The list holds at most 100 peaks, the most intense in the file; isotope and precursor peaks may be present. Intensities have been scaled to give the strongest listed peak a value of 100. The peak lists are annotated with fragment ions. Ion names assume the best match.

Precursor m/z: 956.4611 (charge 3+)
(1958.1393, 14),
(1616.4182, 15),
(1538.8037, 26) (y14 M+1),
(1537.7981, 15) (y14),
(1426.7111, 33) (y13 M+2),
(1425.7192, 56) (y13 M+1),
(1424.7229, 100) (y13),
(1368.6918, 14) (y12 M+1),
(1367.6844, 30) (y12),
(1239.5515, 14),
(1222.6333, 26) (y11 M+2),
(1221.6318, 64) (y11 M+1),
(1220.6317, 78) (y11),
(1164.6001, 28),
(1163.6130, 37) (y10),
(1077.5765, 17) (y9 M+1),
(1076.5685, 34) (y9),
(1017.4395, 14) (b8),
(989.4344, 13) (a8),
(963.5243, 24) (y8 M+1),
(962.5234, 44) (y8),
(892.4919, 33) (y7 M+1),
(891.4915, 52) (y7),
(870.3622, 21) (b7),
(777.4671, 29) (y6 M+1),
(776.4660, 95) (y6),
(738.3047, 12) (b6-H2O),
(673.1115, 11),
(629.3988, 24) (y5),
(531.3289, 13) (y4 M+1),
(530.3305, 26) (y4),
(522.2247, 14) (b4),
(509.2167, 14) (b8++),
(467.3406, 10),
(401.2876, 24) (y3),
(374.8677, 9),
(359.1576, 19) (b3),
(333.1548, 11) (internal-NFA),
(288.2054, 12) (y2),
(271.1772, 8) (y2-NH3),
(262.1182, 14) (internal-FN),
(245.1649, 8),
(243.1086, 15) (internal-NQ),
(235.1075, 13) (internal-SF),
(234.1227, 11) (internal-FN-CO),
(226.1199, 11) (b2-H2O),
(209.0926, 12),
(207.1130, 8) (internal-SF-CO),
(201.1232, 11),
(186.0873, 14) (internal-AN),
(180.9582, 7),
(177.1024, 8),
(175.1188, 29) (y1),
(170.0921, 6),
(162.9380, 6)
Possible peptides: {"DKDYSFNFANQLGFGSNADFVELLR": 0.99}
Modifications: none | Chemical formula: C130H187N33O41 | Calculated mass: 2866.3562 Da | Precursor mass error: +1.8 ppm | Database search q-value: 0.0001 | Protein: Citrate synthase (MMYC01_206913, A0A175VXP6) | Position in protein: 240-264 | Species: Madurella mycetomatis | Measured neutral mass: 2866.361 Da

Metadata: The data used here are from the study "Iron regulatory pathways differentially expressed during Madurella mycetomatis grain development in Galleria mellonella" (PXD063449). The sample was prepared from Madurella mycetomatis. The sample: strain: MM55; material: mycelia; treatment: iron limitation; time: 7 days; medium: iron-deplete yeast nitrogen base with glucose and glutamine, pH 6.5; extract: SDS lysate, FASP tryptic digest. For digestion, trypsin was used. Instrument: Q Exactive; fragmentation: HCD.